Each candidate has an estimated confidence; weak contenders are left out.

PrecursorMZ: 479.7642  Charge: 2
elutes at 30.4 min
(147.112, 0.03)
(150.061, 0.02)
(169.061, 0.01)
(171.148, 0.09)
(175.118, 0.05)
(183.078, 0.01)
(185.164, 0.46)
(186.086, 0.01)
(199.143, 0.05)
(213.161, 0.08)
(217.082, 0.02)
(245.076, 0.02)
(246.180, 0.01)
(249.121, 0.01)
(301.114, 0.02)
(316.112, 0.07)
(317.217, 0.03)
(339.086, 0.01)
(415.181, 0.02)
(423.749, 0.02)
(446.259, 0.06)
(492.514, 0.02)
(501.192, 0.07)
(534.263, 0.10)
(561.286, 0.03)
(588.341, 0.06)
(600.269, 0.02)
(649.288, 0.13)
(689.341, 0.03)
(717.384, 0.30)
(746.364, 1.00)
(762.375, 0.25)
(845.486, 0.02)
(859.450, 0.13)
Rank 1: VIGQDEAVK (prob. 0.99)
PTMs: none; Chemical formula: C41H71N11O15; Precursor error: +0.8 ppm; Intensity explained: 62%; Backbone bonds with an ion: 8 of 8; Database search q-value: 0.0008; Neutral mass: 957.514 Da
Explained peaks:
| m/z | ion |
|---|---|
| 746.364 | y7 |
| 185.164 | a2 |
| 859.450 | y8 |
| 213.161 | b2 |
| 316.112 | internal DEA |
| 446.259 | y4 |
| 689.341 | y6 |
| 147.112 | y1 |
| 561.286 | y5 |
| 317.217 | y3 |
| 301.114 | internal GQD |
| 245.076 | internal DE |
| 415.181 | internal DEAV |
| 217.082 | internal DE-CO |
| 246.180 | y2 |
| 186.086 | internal GQ |

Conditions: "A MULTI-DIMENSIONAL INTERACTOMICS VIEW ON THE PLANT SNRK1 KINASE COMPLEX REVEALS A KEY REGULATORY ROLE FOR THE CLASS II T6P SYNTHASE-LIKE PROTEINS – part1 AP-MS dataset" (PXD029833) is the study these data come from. Species of origin: Arabidopsis thaliana. Digestion protease: trypsin.